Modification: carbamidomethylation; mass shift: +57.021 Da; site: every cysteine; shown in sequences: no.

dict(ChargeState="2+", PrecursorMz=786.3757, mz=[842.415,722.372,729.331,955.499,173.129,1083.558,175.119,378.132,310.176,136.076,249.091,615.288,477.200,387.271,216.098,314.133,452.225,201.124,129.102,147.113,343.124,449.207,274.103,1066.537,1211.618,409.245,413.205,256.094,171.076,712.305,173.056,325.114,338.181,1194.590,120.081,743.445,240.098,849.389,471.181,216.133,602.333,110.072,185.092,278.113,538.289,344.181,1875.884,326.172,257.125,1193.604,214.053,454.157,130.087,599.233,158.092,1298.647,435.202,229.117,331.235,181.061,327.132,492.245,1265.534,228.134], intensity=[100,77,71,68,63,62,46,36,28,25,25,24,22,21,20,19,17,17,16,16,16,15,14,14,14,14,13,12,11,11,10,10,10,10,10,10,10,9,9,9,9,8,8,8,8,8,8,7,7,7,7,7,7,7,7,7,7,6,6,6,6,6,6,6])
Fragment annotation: 175.12 y_1 | 338.18 y_2 | 452.23 y_3 | 615.29 y_4 | 729.33 y_5 | 842.42 y_6 | 955.50 y_7 | 1083.56 y_8 | 1211.62 y_9 | 1298.65 y_10 | 173.06 b_2 | 274.10 b_3 | 158.09 y_1-NH3 | 435.20 y_3-NH3 | 712.31 y_5-NH3 | 1066.54 y_8-NH3 | 1194.59 y_9-NH3 | 256.09 b_3-H2O | 343.12 b_4-H2O | 471.18 b_5-H2O | 216.10 internal SQ | 228.13 internal IN | 257.13 internal QQ | 278.11 internal NY | 136.08 Imm-Y
Match: GDTSQQIINYNYR (99%)
Modifications: none
Formula: C67H102N20O24
Monoisotopic mass: 1570.7376 Da
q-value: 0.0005
Measured neutral mass: 1570.737 Da
Order not fixed by the main ion series: G1-D2

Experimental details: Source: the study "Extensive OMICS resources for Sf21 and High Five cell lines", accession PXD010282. Species listed for the study: Spodoptera frugiperda and Trichoplusia ni. Experimental condition: strain: Sf21; material: cells; extract: tryptic peptides, high pH reversed-phase prefractionated; method: MaxQuant Andromeda peak list, HCD FTMS. Digested with trypsin. The peak lists were processed by MaxQuant, which moves fragments of known charge to their 1+ m/z.